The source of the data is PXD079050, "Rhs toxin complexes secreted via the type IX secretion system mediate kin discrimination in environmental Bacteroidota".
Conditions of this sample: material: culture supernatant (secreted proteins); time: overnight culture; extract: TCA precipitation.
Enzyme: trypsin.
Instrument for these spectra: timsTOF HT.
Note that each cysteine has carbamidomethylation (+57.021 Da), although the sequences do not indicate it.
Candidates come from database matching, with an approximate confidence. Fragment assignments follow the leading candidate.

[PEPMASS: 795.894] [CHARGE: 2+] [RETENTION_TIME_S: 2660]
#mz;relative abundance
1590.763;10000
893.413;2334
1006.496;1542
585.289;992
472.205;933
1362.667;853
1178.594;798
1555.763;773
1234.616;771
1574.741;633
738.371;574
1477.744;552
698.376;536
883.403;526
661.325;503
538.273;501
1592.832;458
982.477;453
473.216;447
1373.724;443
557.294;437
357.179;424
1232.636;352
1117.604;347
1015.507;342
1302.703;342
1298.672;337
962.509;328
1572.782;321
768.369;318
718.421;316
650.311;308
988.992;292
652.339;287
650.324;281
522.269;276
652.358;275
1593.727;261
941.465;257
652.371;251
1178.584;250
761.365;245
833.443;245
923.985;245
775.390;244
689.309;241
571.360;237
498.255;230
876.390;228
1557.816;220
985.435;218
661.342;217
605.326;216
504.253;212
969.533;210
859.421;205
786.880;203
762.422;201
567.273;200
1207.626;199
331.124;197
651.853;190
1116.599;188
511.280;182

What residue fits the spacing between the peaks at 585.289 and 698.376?
Observed 113.087, residue mass 113.084, matched to leucine or isoleucine (L/I).

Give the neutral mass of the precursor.
1589.773 Da, where the mass equals 2 times (m/z − 1.00728).

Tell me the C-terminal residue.
K, that is, lysine.

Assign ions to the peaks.
y5 522.269 | y6 +Q 650.324 | y8 +DQ 893.413 | y9 +I 1006.496 | y11 +DL 1234.616 | y12 +Q 1362.667 | y13²⁺ +I 738.371 | b3 +DIQ 357.179 | b4 +D 472.205 | b5 +L 585.289 | b6 +I 698.376 | b8 +DQ 941.465 | y7-NH3 761.365 | y8-NH3 876.390 | b5-H2O 567.273 | a5 557.294 | precursor-H2O²⁺ 786.880

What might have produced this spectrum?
{"DIQDLIDQQNGGFK": "almost certain, 99%"}

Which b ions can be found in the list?
b3, b4, b5, b6 and b8.

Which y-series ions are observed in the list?
y5, y6, y8, y9, y11, y12 and y13.

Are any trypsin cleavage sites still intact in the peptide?
Count: 0.

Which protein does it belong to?
Dipeptidyl carboxypeptidase (D1631_05005, A0A3M7TCW1), residues 349 to 362; number of other genes with the same peptide: 1.